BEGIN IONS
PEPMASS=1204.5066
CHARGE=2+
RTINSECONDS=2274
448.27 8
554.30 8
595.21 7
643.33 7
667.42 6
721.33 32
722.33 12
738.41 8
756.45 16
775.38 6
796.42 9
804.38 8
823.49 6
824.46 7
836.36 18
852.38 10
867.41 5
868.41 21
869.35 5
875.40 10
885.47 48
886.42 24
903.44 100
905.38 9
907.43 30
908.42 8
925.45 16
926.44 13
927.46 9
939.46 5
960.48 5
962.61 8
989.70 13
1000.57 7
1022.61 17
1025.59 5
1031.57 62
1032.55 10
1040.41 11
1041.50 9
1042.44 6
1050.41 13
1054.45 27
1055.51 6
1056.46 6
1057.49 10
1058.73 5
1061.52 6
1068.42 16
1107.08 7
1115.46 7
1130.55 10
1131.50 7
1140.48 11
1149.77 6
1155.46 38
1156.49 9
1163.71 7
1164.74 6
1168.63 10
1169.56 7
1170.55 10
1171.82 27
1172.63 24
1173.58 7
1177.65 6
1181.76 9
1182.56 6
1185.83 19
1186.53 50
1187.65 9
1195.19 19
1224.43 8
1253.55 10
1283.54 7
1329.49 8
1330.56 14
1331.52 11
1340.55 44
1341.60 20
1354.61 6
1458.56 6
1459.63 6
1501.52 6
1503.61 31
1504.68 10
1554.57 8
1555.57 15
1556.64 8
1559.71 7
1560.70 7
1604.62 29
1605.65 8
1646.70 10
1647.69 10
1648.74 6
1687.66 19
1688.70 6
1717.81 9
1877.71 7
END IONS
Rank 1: GC(+57.02)EPSC(+57.02)LTYGQTFADGTDLC(+57.02)R
How sure: 99%
PTMs: carbamidomethylation on C2, carbamidomethylation on C6 and carbamidomethylation on C20; Molecular formula: C98H150N28O37S3; Precursor error: +4.5 ppm; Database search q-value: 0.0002; Measured neutral mass: 2406.999 Da; Residues whose order the peaks leave open: G1-E3, P4-S5, G16-D18, L19-R21
What each peak is: 1031.57 [y18^2]; 1340.55 [y12]; 1155.46 [y10]; 721.33 [y6]; 1503.61 [y13]; 907.43 [y8]; 1604.62 [y14]; 1054.45 [y9]; 1341.60 [y12 M+1]; 1687.66 [b15]; 836.36 [y7]; 1022.61 [y18-H2O^2]; 1068.42 [b9]; 1555.57 [b14-NH3]; 1050.41 [b9-H2O]; 722.33 [y6 M+1]; 1040.41 [a9]; 1504.68 [y13 M+1]; 1253.55 [b11]; 1156.49 [y10 M+1]; 905.38 [b8]; 1717.81 [y15]; 1554.57 [b14-H2O]; 1605.65 [y14 M+1]; 1556.64 [b14-NH3 M+1]; 448.27 [y3]; 908.42 [y8 M+1]; 804.38 [b7]; 1283.54 [y11]; 1877.71 [y16]; 1354.61 [b12]; 1501.52 [b13]; 1055.51 [y9 M+1]; 1688.70 [b15 M+1]; 939.46 [y16^2]

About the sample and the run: Spectra were acquired by CID fragmentation; the instrument was Orbitrap Fusion ETD. Fragments were measured at unit resolution, so match them within 0.5 m/z. Sample: chemically synthesised peptides.